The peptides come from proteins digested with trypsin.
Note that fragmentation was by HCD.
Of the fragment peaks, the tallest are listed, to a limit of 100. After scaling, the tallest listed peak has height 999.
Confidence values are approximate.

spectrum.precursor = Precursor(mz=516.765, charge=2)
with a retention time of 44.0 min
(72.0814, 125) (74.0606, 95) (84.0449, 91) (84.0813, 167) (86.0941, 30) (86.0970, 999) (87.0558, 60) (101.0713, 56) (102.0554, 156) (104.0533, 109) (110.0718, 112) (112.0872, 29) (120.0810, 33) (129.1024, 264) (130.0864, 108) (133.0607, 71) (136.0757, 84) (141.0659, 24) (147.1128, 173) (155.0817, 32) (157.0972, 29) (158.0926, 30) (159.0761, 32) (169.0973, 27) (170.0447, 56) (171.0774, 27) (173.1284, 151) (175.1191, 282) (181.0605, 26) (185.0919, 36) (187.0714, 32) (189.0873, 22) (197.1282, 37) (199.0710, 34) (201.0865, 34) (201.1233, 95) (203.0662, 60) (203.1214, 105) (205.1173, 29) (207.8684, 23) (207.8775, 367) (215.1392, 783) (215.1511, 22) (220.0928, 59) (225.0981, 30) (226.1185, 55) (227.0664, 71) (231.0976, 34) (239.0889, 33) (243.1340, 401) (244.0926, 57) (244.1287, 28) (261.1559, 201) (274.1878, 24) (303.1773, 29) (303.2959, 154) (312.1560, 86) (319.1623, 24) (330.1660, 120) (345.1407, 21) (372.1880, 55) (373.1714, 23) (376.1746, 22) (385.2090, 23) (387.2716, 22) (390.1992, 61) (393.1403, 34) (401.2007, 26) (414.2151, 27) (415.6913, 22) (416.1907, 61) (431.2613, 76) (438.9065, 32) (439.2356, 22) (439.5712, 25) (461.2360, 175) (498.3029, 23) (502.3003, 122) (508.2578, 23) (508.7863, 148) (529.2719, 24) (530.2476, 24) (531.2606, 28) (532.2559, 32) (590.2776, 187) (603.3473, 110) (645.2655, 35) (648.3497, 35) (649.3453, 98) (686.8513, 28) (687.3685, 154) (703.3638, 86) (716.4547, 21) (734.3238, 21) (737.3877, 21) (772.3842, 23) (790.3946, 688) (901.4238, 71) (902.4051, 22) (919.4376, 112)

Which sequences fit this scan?
LESLEAENK
Est. probability: 0.99

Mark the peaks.
84.0449 [immonium E-H2O]; 84.0813 [immonium K-NH3]; 86.0970 [immonium L/I]; 87.0558 [immonium N]; 102.0554 [immonium E]; 129.1024 [y1-H2O]; 130.0864 [y1-NH3]; 147.1128 [y1]; 173.1284 [SL-CO internal]; 201.0865 [EA internal]; 201.1233 [SL internal]; 215.1392 [a2]; 243.1340 [b2]; 244.0926 [EN internal]; 244.1287 [y2-NH3]; 261.1559 [y2]; 312.1560 [b3-H2O]; 330.1660 [b3]; 372.1880 [y3-H2O]; 373.1714 [y3-NH3]; 390.1992 [y3]; 401.2007 [SLEA internal]; 461.2360 [y4]; 590.2776 [y5]; 703.3638 [y6]; 790.3946 [y7]; 901.4238 [y8-H2O]; 902.4051 [y8-NH3]; 919.4376 [y8]

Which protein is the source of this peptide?
Kinetochore protein NDC80 homolog (Ndc80, Q9D0F1), residues 265 to 273.

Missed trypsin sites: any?
It has none.

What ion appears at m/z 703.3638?
The m/z 703.3638 peak is y6, meaning the last 6 residues (LEAENK), charge 1+.